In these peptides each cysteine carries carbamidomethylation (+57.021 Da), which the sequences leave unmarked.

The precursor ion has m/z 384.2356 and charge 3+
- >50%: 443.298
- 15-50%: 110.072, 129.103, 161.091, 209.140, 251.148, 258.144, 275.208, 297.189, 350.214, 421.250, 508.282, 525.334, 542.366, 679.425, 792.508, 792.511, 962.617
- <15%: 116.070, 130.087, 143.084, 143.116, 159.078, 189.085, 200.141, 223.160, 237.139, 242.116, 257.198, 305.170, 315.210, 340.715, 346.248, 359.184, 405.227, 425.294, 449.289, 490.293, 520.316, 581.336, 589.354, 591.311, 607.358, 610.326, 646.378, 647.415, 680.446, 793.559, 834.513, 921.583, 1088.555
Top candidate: TSAVIHVPAKK (prob. 99%)
Modifications: none
Chemical formula: C52H91N15O14
Calculated mass: 1149.6870 Da
Share of listed intensity explained: 64%
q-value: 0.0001
Protein: CUB domain-containing protein (LOC103351441, A0A5F9C668)
Location: 537-547
Measured neutral mass: 1149.685 Da
Fragment ions: immonium H = 110.072; y1-H2O = 129.103; y1-NH3 = 130.087; int SA = 159.078; a2 = 161.091; b2 = 189.085; int AK = 200.141; b3-H2O = 242.116; int IH = 251.148; y2-H2O = 257.198; int SAV = 258.144; y2 = 275.208; b6++ = 305.170; y3 = 346.248; int HVPA = 405.227; y4 = 443.298; int VIHV = 449.289; y10++ = 525.334; y5 = 542.366; y6 = 679.425; y7 = 792.508; y9 = 962.617

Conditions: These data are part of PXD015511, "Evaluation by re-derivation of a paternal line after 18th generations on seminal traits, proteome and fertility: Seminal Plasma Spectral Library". Species: Oryctolagus cuniculus. Recorded for this sample: strain: paternal line R; material: seminal plasma; extract: 1D SDS-PAGE gel slices, in-gel trypsin digest. Protein digestion was performed with trypsin. For these measurements the instrument was TripleTOF 5600.